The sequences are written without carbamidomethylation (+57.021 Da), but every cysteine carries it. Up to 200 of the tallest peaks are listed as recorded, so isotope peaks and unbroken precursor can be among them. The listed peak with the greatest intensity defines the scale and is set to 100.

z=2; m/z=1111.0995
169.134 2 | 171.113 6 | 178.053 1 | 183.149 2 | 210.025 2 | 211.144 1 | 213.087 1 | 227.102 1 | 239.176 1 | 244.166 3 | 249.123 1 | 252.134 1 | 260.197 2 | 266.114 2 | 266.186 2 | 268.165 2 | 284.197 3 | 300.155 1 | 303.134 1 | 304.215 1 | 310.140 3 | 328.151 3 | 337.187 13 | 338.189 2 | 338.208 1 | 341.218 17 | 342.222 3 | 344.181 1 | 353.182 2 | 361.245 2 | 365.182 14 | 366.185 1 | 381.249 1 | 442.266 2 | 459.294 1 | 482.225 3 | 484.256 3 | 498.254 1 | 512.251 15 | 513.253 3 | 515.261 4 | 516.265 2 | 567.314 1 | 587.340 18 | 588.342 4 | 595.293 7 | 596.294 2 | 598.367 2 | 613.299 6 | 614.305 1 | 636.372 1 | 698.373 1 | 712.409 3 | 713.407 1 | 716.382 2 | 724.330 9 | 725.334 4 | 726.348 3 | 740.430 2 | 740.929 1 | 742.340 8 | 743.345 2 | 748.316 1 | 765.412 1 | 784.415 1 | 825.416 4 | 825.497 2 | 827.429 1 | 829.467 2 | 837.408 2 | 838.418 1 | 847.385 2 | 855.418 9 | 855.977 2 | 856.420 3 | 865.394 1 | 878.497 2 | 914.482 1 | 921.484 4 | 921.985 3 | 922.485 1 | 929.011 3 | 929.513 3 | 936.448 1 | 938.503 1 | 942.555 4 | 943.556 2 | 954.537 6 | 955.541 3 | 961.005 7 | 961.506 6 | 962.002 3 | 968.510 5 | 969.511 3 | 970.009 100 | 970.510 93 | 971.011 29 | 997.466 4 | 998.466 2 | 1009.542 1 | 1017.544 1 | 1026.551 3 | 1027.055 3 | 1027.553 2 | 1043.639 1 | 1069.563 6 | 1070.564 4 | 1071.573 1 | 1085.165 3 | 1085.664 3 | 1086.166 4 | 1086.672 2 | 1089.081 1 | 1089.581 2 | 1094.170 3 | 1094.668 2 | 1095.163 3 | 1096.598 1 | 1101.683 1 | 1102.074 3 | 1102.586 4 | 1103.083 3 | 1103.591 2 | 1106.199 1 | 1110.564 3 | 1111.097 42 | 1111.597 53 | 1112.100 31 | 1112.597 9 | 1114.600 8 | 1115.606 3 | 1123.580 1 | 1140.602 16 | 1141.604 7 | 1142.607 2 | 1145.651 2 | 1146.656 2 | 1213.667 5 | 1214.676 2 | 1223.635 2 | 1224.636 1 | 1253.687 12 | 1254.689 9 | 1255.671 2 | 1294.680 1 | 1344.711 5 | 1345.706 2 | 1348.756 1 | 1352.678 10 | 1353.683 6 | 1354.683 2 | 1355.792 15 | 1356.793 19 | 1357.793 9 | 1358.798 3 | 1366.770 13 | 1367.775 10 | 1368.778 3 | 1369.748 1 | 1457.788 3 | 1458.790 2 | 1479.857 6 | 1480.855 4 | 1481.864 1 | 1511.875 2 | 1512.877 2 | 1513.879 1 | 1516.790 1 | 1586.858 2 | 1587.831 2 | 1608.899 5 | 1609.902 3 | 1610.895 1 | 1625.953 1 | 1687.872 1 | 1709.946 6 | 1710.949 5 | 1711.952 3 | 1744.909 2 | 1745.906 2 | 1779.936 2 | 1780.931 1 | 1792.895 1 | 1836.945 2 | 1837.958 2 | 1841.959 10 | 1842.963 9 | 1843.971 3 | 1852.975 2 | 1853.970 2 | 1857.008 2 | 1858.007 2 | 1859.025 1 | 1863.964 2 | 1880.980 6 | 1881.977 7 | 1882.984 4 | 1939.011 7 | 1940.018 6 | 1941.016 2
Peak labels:
y2+: 244.17
b3+: 266.11
internal LAD: 300.16
a4+: 337.19
a4+ isotope: 338.19
y3+: 341.22
y3+ isotope: 342.22
internal TEI: 344.18
b4+: 365.18
b4+ isotope: 366.19
y4+: 442.27
a5+: 484.26
b5+: 512.25
b5+ isotope: 513.25
b6-H2O+: 595.29
b6-H2O+ isotope: 596.29
y5+: 598.37
b6+: 613.30
b6+ isotope: 614.31
y6+: 712.41
y6+ isotope: 713.41
b7-H2O+: 724.33
b7-H2O+ isotope: 725.33
y13++: 740.43
y13++ isotope: 740.93
b7+: 742.34
b7+ isotope: 743.35
y7+: 825.50
a8+: 827.43
b8-H2O+: 837.41
b8-H2O+ isotope: 838.42
b8+: 855.42
b8+ isotope: 856.42
y16++: 929.01
y16++ isotope: 929.51
y8+: 954.54
y8+ isotope: 955.54
b9+: 968.51
b9+ isotope: 969.51
y9+: 1069.56
y9+ isotope: 1070.56
y9+ 2nd isotope: 1071.57
prec++: 1111.10
prec++ isotope: 1111.60
prec++ 2nd isotope: 1112.10
prec++ 3rd isotope: 1112.60
y10-NH3+: 1123.58
y10+: 1140.60
y10+ isotope: 1141.60
y10+ 2nd isotope: 1142.61
y11+: 1253.69
y11+ isotope: 1254.69
y12-H2O+: 1348.76
y12+: 1366.77
y12+ isotope: 1367.78
y12+ 2nd isotope: 1368.78
y13+: 1479.86
y13+ isotope: 1480.86
y13+ 2nd isotope: 1481.86
y14+: 1608.90
y14+ isotope: 1609.90
y14+ 2nd isotope: 1610.90
y15+: 1709.95
y15+ isotope: 1710.95
y15+ 2nd isotope: 1711.95
b16+: 1779.94
b16+ isotope: 1780.93
a17+: 1852.98
a17+ isotope: 1853.97
y16+: 1857.01
y16+ isotope: 1858.01
y16+ 2nd isotope: 1859.03
b17-NH3+: 1863.96
b17+: 1880.98
b17+ isotope: 1881.98
b17+ 2nd isotope: 1882.98
Interpretation: (-17.03)-QGPVFTEILLADEINRTPPK (confidence 99%)
Mods: cyclisation to pyroglutamate on the N-terminus; Formula: C101H161N25O31; Monoisotopic mass: 2220.1790 Da; Mass error: +2.4 ppm; Explained intensity: 44%; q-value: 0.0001; Protein match: MorR protein (morR, P72730); Position in protein: 93-112; Organism: Synechocystis sp.; Precursor neutral mass: 2220.184 Da; Order not shown by the fragments: Q1-P3, P19-K20

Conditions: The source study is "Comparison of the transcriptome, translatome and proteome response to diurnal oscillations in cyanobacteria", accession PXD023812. The analysed material came from Synechocystis sp. PCC 6803 substr. GT-I. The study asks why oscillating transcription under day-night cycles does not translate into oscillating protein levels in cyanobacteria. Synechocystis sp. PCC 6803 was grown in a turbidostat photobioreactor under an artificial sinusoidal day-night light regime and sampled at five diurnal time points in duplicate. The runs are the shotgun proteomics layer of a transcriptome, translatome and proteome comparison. Sample details: strain: PCC 6803 substrain GT-I; material: cells; medium: BG-11; setting: turbidostat photobioreactor, artificial day-night light regime, 7% CO2. The digest was prepared with trypsin. Mass spectrometer: Q Exactive HF. Fragmentation method: HCD.